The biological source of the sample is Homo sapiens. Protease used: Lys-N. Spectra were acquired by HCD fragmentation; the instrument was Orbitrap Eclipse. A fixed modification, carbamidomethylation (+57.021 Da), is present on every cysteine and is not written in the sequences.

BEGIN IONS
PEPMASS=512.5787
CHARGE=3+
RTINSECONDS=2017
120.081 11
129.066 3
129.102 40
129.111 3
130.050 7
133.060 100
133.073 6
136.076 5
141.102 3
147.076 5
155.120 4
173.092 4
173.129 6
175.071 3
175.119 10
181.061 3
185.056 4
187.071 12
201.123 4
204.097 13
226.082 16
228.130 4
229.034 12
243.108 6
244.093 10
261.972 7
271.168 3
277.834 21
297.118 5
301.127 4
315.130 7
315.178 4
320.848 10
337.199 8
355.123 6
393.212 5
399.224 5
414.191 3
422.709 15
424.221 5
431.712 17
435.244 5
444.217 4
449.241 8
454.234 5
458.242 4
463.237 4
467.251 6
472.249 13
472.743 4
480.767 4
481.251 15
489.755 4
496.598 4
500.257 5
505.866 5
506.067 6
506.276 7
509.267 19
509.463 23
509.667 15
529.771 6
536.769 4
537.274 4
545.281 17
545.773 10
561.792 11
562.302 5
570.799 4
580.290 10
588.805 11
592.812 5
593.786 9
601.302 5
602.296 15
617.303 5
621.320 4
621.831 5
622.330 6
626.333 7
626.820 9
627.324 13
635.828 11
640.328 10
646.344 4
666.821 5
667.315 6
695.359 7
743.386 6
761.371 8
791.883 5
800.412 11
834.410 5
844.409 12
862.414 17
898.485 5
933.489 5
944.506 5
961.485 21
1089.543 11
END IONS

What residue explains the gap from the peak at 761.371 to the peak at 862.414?
Observed 101.043, residue mass 101.048, matched to threonine (T).

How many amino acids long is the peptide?
14 residues long.

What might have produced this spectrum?
#1 KAHYGGFTVQNEAN: 0.99

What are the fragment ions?
y1 133.060, y2 204.097, b3 337.199, b4 500.257, b7 761.371, b8 862.414, b8++ 431.712, b9 961.485, b9++ 481.251, b10 1089.543, b10++ 545.281, b11++ 602.296, b12++ 666.821, y2-NH3 187.071, y3-H2O 315.130, b8-H2O 844.409, b8-H2O++ 422.709, b11-NH3++ 593.786, a9 933.489, immonium F 120.081, immonium Y 136.076

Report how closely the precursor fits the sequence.
We calculate m/z 512.5794, so the error is -1.4 ppm.

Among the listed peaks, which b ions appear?
b3, b4, b7, b8, b9, b10, b11 and b12.

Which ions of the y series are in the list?
y1 and y2.